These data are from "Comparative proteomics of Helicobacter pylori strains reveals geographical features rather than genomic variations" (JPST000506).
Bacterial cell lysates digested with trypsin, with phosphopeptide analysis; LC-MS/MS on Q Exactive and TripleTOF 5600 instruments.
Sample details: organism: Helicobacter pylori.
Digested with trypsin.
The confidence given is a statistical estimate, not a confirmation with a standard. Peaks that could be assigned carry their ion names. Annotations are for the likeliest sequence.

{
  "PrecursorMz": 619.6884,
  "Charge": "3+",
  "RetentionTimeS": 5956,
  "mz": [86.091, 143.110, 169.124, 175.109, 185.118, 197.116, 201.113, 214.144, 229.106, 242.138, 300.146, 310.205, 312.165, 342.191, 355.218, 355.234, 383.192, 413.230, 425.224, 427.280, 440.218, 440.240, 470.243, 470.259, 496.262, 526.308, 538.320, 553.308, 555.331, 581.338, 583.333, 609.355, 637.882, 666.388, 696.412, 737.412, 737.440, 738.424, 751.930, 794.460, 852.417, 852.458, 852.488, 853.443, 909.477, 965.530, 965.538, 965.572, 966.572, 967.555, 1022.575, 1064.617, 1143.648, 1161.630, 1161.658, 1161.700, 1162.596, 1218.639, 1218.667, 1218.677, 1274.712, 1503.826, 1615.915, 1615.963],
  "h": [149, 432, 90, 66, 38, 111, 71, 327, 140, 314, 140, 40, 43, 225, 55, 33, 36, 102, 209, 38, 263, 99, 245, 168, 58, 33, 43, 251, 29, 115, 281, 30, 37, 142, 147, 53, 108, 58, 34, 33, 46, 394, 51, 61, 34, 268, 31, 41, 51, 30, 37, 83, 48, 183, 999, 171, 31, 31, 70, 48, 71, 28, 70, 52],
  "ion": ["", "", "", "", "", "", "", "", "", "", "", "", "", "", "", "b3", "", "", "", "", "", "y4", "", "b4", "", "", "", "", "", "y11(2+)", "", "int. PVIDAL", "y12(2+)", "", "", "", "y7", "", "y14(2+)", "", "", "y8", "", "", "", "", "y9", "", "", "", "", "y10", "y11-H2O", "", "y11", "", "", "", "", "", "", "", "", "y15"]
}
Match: [Carbamidomethyl]-IALDLLPVIDALLGAHR
Match probability: 0.75
Neutral mass: 1856.043 Da